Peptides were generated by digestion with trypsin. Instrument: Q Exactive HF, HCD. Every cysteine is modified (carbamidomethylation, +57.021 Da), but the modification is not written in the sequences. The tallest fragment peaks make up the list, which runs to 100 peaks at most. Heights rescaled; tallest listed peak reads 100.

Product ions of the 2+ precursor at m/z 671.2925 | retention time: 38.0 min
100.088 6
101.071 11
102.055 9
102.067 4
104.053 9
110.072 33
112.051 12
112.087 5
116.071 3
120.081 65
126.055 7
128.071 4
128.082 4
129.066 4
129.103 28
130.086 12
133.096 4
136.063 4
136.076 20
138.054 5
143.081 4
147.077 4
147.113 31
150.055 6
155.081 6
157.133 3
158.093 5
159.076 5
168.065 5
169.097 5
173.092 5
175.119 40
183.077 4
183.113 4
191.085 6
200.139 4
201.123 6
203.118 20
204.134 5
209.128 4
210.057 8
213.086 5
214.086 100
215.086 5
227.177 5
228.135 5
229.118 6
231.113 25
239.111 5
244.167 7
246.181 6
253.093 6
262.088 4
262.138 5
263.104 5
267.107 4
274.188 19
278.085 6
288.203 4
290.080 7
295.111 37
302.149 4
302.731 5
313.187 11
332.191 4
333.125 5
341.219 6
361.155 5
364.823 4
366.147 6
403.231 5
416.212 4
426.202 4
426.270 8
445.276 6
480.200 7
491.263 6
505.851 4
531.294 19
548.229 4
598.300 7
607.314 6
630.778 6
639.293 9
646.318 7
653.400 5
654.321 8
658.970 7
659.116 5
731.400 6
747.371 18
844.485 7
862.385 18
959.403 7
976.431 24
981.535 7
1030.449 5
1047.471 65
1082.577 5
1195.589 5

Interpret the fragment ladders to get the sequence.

The precursor appears at m/z 671.2925 with charge 2+; its neutral mass is 1340.570 Da.

y-ion series, C-terminus onward, starting at 19.018 (water plus a proton):
y1 175.119: +156.101 = R
y2 274.188: +99.069 = V
y3 403.231: +129.043 = E
y4 531.294: +128.063 = Q
y5 646.318: +115.024 = D
y6 747.371: +101.053 = T
y7 862.385: +115.014 = D
y8 976.431: +114.046 = N
y9 1047.471: +71.040 = A
Step from the final y ion to the whole peptide (MH+): 294.11 = perhaps F + M(+15.99), or M + Y (order unknown)

b series, read from the N-terminus, starting from a proton (1.007):
b2 295.111: +294.104 = perhaps F + M(+15.99), or M + Y (order unknown)
b3 366.147: +71.036 = A
b4 480.200: +114.053 = N

These singly charged ions give only part of the sequence: {294.104}ANDTDQEVR.

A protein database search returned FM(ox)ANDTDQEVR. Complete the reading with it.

294.104: FM(ox), 294.104 by calculation
Its calculated mass is 1340.567 Da, and the precursor gives 1340.570.

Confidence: 99%
Fragment annotation: Imm-F = 120.081, y9+ = 1047.471, y1+ = 175.119, b2+ = 295.111, b2-CH4SO+ = 231.113, y8+ = 976.431, y4+ = 531.294, y2+ = 274.188, y7+ = 862.385, y6+ = 747.371, Imm-Q = 101.071, parent-CH4SO++ = 639.293, Imm-E = 102.055, Imm-M = 104.053, y5+ = 646.318, y8-NH3+ = 959.403, b4+ = 480.200, b3+ = 366.147, y9-NH3+ = 1030.449, y1-NH3+ = 158.093, int(M(ox)AN) = 333.125, Imm-R-NH3 = 112.087, y3+ = 403.231, b3-CH4SO+ = 302.149